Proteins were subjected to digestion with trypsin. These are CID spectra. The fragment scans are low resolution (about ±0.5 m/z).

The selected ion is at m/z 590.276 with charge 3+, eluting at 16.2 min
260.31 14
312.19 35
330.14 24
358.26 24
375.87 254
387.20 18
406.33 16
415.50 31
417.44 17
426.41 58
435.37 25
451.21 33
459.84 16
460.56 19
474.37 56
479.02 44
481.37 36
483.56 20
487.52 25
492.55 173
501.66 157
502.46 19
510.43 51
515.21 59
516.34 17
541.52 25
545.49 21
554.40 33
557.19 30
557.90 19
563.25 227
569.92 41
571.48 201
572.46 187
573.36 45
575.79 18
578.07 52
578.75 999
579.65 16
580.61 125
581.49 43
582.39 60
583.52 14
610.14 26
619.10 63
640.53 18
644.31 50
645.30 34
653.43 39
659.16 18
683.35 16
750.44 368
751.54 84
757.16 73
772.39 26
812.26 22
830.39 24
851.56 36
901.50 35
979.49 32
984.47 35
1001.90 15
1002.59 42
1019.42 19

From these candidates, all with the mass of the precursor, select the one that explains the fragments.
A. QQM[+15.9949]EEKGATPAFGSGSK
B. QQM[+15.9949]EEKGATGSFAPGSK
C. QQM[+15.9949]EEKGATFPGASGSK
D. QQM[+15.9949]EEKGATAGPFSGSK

Choice A (QQM[+15.9949]EEKGATPAFGSGSK). The b and y ions that match come to 16 for A, 14 for B, 14 for C and 14 for D.

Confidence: very strong, 99%
Explained peaks:
y8^2	375.87
y9^2	426.41
y5	435.37
b9-H2O^2 or b9-NH3^2	501.66
b9^2	510.43
y12^2	554.40
y6	582.39
y6 iso1	583.52
y13^2	619.10
b5-H2O	644.31
y7	653.43
y8	750.44
y8 iso1	751.54
y15^2	757.16
b6-H2O	772.39
b7-NH3	830.39
y9	851.56
y11	979.49